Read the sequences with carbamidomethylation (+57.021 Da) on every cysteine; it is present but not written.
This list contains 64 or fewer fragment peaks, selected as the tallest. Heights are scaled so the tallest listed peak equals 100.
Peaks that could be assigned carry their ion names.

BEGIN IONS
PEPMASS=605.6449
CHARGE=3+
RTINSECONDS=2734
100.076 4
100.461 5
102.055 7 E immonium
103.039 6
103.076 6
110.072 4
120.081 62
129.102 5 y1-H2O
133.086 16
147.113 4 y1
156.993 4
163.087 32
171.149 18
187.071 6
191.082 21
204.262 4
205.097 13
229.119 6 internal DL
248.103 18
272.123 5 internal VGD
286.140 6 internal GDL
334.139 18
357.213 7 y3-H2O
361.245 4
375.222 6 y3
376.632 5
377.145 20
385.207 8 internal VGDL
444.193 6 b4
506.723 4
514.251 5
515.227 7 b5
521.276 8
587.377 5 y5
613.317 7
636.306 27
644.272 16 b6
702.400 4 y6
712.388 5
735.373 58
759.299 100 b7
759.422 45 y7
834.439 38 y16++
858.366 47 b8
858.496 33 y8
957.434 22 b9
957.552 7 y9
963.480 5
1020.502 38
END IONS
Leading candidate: M[+15.9949]S[-18.0106]INAEDVVVGDLVEVK
How sure: likely, 75%
Lower-ranked matches: M[+15.9949]SINAE[-18.0106]DVVVGDLVEVK (unlikely, 5%)
The peaks do not settle the modification site.

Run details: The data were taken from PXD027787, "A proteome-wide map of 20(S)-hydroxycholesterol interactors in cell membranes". Sample source (organism): Mus musculus. Digestion was done with trypsin. The peptide ions were fragmented by HCD.